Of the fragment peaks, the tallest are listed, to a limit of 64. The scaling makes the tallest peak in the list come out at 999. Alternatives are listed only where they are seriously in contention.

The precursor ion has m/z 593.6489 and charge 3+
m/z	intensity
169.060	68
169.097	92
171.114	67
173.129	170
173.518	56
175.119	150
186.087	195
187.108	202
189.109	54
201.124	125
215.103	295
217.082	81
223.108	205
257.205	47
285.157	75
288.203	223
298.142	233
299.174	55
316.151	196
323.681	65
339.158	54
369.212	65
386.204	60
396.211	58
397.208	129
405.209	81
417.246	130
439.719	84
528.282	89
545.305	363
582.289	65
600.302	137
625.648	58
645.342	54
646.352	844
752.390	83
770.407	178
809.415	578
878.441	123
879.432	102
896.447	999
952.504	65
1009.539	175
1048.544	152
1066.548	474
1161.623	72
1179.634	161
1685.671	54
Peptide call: VDTVGQLGLSYTQELR (prob. 0.99)
Modified residues: none
Theoretical neutral mass: 1777.9210 Da
Share of listed intensity explained: 90%
Order not fixed by the main ion series: V1-D2, V4-Q6
Assignments:
y7: 896.447
y5: 646.352
y6: 809.415
y9: 1066.548
y4: 545.305
b2: 215.103
b3-H2O: 298.142
y2: 288.203
a2: 187.108
b3: 316.151
int(GQ): 186.087
b8: 770.407
y8: 1009.539
int(TV-CO): 173.129
y10: 1179.634
y9-H2O: 1048.544
y1: 175.119
b6: 600.302
y3: 417.246
b4-H2O: 397.208
int(TV): 201.124
y7-H2O: 878.441
y7-NH3: 879.432
y4-NH3: 528.282
y7-H2O++: 439.719
b8-H2O: 752.390
int(DT): 217.082
y6++: 405.209
int(VGQ): 285.157
y10-H2O: 1161.623
int(LG): 171.114
b10-H2O: 952.504
y5++: 323.681
b6-H2O: 582.289
int(TVGQ): 386.204
y6-H2O++: 396.211
y11-H2O++: 645.342

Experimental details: Species listed for the study: Ramazzottius varieornatus and Hypsibius exemplaris. Two tardigrade species with different desiccation tolerance were compared by proteomics of their isolated storage cells, aiming to identify protein differences that could explain the tolerance disparity. Storage cells were isolated from starved adult animals of each species. Storage cells from 100 starved adults per replicate isolated in HBSS, filtered (35 µm), processed with iST kit (lysis, trypsin digestion); nanoLC C18 120 min gradient, Orbitrap Exploris 480 with FAIMS (CV -45/-60), DDA HCD. The proteins underwent trypsin digestion. The measurements used Orbitrap Exploris 480 as the mass spectrometer and HCD for fragmentation.